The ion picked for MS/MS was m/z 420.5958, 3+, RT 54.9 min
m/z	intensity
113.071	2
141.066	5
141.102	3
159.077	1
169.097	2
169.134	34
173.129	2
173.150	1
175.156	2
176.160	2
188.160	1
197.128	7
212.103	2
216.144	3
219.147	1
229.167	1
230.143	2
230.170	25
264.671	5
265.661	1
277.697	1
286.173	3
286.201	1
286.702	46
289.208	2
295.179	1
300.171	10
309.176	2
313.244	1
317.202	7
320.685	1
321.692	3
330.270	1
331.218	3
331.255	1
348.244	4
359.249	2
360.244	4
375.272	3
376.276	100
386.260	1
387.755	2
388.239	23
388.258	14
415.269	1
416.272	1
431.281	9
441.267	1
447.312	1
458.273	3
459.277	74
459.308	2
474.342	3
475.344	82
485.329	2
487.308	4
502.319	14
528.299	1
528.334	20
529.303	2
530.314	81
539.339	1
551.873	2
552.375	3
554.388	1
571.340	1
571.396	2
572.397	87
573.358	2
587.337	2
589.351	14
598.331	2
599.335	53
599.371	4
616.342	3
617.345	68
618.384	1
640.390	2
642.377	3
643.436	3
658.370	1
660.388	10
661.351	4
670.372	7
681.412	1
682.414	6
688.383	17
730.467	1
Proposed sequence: (+229.16)-SAAASAPVK(+229.16), probability 99%
Theoretical neutral mass: 1258.7651 Da
Bond coverage: 8 of 8
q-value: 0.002
From protein: Single-stranded DNA-binding protein (Synpcc7942_0079, Q31S58)
Protein positions: 120-128
Organism: Synechococcus elongatus
Peak assignments: y(1) 376.28 | y(2) 475.34 | y(3) 572.40 | y(3)++ 286.70 | y(4) 643.44 | y(5) 730.47 | b(1) 317.20 | b(2) 388.24 | b(3) 459.28 | b(4) 530.31 | b(5) 617.35 | b(6) 688.38 | y(1)-NH3 359.25 | y(3)-H2O 554.39 | b(3)-H2O 441.27 | b(5)-H2O 599.34 | b(6)-H2O 670.37 | a(1) 289.21 | a(2) 360.24 | a(3) 431.28 | a(4) 502.32 | a(5) 589.35 | a(6) 660.39 | int AS-H2O 141.07 | int AP-CO 141.10 | int AS 159.08 | int AP 169.10 | int PV-CO 169.13 | int PV 197.13 | tag ion 230.17

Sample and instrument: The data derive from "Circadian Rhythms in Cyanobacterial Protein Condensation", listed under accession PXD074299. The sample is from Synechococcus elongatus PCC 7942 = FACHB-805. Pellet and supernatant proteins chloroform-methanol extracted, trypsin digested, TMT labelled and fractionated; nano C18 Reprosil column, 180 min ACN gradient, Orbitrap Fusion Lumos DDA top20 HCD. The sample: strain: PCC 7942; time: dusk; extract: soluble supernatant fraction. For digestion, trypsin was used. MS2 spectra: HCD, acquired on Orbitrap Fusion Lumos.